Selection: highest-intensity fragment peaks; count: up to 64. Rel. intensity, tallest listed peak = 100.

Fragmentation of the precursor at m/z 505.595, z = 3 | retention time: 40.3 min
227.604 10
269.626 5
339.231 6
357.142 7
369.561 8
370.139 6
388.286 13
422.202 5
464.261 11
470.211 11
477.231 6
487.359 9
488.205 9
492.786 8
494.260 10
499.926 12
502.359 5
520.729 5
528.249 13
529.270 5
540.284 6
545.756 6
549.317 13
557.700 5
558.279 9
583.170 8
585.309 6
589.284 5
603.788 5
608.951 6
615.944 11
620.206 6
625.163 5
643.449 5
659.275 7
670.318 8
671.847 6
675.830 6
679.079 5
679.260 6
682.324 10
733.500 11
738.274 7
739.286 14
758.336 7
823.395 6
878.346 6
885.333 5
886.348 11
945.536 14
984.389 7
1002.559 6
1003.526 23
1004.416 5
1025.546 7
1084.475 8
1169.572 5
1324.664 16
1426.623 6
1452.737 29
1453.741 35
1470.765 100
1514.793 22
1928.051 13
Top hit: RTAAENDFVVLKK and an aluminium ion in place of three protons (+23.958 Da), position not fixed by the fragments (prob. 40%)
Measured neutral mass: 1513.763 Da
Fragment annotation:
388.286 y3
487.359 y4
499.926 precursor-NH3+++
529.270 b5
558.279 y9++
675.830 b12-H2O++
733.500 y6
1169.572 y10-NH3

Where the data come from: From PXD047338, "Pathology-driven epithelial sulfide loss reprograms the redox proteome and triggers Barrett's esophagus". Source species: Homo sapiens. Recorded for this sample: material: esophageal biopsy. The digesting enzyme was trypsin. The instrument in this experiment was timsTOF Pro 2.